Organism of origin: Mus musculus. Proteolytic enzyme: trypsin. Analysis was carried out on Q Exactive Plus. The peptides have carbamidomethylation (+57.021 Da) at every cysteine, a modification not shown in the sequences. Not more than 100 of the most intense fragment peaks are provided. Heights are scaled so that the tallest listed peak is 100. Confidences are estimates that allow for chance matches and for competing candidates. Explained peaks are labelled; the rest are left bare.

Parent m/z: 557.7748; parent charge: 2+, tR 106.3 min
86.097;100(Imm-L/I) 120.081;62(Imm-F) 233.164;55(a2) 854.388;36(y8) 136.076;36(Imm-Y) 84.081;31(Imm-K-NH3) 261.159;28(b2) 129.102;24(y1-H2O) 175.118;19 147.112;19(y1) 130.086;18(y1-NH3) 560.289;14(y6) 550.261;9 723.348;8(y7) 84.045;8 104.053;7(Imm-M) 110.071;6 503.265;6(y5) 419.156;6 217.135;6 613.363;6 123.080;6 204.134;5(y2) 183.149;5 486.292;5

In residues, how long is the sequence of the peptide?
Peptide length = 10 residues.

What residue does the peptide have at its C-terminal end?
Lysine (K)

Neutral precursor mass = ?
1113.535 Da, calculated as (m/z − 1.00728) × 2.

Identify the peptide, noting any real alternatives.
LFMYGPMAGK
Conf.: very strong, 99%

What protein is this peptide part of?
DmX-like protein 1 (Dmxl1, Q6PNC0), residues 1159 to 1168.

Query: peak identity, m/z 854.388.
At m/z 854.388: y8, corresponding to the last 8 residues (MYGPMAGK), charge 1+.